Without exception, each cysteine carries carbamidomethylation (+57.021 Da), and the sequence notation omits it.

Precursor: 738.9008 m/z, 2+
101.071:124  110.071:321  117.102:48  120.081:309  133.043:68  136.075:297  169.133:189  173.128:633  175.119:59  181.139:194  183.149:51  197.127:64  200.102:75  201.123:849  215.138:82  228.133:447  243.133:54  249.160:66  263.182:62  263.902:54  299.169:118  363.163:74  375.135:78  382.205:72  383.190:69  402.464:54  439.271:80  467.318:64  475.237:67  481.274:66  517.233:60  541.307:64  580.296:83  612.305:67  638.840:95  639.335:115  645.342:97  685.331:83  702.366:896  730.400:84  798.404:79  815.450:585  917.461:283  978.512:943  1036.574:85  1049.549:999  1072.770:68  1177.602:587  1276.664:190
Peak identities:
* 101.071 = imm Q
* 110.071 = imm H
* 136.075 = imm Y
* 173.128 = a2
* 175.119 = y1
* 200.102 = internal QA
* 201.123 = b2
* 228.133 = internal VQ
* 299.169 = internal VQA
* 363.163 = internal QAY
* 475.237 = y3
* 481.274 = b5-H2O
* 638.840 = y11^2
* 639.335 = y11^2 M+1
* 645.342 = y5
* 685.331 = y6-NH3
* 702.366 = y6
* 815.450 = y7
* 978.512 = y8
* 1049.549 = y9
* 1177.602 = y10
* 1276.664 = y11
Peptide: TVVQAYIGGIHYR (99%)
Modifications: none
Chemical formula: C68H105N19O18
Theoretical neutral mass: 1475.7885 Da
Precursor error: -1.0 ppm
Intensity explained: 75%
Bonds covered: 9 of 12

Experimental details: The sample analysed here came from Homo sapiens. The sample: extract: diGly (K-epsilon-GG) ubiquitin remnant enrichment; method: triplex SILAC (light/medium/heavy), basic reversed-phase fractionation, Q Exactive; silac mix: light lenalidomide 1 uM, medium lenalidomide 0.1 uM, heavy DMSO; fraction: 7. Fragmentation used: HCD.